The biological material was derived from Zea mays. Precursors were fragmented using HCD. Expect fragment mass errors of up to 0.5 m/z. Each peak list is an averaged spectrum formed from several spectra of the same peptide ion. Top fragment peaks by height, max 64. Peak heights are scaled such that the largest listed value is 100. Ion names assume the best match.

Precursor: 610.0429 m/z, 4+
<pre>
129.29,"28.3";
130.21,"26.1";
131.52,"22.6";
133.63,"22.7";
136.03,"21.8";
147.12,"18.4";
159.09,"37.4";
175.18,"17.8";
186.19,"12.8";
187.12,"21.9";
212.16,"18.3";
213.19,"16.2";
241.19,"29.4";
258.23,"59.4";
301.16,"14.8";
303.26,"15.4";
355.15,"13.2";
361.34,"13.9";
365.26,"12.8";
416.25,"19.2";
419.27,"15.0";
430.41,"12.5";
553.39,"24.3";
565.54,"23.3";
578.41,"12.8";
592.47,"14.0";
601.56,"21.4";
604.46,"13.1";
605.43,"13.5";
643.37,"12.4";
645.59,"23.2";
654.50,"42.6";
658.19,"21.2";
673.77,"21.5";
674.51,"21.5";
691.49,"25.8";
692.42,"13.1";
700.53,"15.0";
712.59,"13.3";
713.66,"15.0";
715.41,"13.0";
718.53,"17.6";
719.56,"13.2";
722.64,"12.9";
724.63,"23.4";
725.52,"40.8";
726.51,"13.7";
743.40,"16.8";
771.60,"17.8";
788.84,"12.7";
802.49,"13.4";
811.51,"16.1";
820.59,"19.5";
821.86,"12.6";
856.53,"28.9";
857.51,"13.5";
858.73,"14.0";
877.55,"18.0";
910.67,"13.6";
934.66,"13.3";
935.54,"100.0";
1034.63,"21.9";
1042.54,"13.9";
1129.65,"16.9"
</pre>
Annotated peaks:
ion	m/z
y1 +R	175.18
y2 +Q	303.26
y3 +L	416.25
y4 +H	553.39
y5 +T	654.50
y6 +A	725.52
y7 +M	856.53
y9 +GE	1042.54
y10 +S	1129.65
y10(2+)	565.54
y11(2+) +C(+57.02)	645.59
y12(2+) +G	673.77
y13(2+) +T	724.63
y18(2+)	1034.63
y19(3+) +P	722.64
b6	578.41
b7 +L	691.49
b8 +W	877.55
b7 M+1	692.42
y6 M+1	726.51
y7 M+1	857.51
Interpretation: SANPAHLWLTGC(+57.02)SGEMATHLQR (almost certain, 99%)
PTMs: carbamidomethylation on C12; Elemental formula: C103H161N33O32S2; Monoisotopic mass: 2436.1427 Da; Matched intensity: 34%; Bonds covered: 17 of 21